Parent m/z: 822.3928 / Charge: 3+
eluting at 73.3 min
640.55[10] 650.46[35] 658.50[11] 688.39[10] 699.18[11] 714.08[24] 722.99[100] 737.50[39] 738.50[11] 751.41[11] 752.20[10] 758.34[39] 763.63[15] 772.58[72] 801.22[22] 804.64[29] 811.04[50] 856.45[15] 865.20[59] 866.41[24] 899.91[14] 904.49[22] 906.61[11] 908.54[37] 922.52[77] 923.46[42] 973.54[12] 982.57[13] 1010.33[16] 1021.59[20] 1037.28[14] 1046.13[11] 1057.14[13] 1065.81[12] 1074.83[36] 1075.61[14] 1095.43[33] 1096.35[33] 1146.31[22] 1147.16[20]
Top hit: FGLEDGSEHTLEEVGQSFQVTR (confidence 99%)
Formula: C106H161N29O39 | Theoretical neutral mass: 2464.1506 Da | Mass error: +2.4 ppm | Backbone bonds with an ion: 12 of 21 | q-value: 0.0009
Ions assigned: 650.46 is y5; 737.50 is y6; 922.52 is y8; 1021.59 is y9; 640.55 is y11++; 1010.33 is y18++; 1074.83 is y19++; 658.50 is b12++; 722.99 is b13++; 772.58 is b14++; 801.22 is b15++; 865.20 is b16++; 908.54 is b17++; 1046.13 is b19++; 1095.43 is b20++; 1146.31 is b21++; 904.49 is y8-H2O; 714.08 is b13-H2O++; 763.63 is b14-H2O++; 738.50 is y6 iso1; 923.46 is y8 iso1

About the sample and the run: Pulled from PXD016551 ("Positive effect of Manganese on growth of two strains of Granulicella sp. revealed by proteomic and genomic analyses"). The analysed material came from Granulicella sp. Protein digestion was performed with trypsin. Instrument: LTQ Orbitrap Velos (fragmentation by CID). Fragment m/z values are accurate only to about 0.5.